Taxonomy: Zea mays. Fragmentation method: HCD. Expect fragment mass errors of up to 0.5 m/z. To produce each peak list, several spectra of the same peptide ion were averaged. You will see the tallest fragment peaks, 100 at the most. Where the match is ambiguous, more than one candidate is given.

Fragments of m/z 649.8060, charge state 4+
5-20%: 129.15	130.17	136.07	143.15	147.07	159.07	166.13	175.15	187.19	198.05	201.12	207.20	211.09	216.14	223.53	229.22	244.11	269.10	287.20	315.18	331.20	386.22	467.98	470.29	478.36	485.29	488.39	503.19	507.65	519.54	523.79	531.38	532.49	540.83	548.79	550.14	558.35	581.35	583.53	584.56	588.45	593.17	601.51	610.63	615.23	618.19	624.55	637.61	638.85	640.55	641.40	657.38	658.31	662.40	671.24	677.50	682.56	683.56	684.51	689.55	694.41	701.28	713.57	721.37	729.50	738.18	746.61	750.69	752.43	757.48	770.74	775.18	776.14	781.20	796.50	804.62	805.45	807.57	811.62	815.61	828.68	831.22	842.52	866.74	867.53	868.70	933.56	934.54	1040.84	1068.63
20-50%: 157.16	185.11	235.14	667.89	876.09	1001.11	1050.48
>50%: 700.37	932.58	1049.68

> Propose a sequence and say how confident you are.
IAASGVPHLEEDEWSSVNNDDRR (very strong, 99%)

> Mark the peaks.
175.15 -> y1; 331.20 -> y2; 689.55 -> y11++; 876.09 -> y14++; 932.58 -> y15++; 1001.11 -> y16++; 667.89 -> y16+++; 1049.68 -> y17++; 700.37 -> y17+++; 185.11 -> b2; 610.63 -> b12++; 315.18 -> a4; 157.16 -> a2 or y1-H2O; 811.62 -> b15++ or y13++; 159.07 -> imm. W

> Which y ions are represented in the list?
y1, y2, y11, y14, y15, y16 and y17.

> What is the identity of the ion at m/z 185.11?
m/z: 185.11 | Ion: b2 | Description: the first 2 residues (IA), charge 1+

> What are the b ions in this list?
b2 and b12.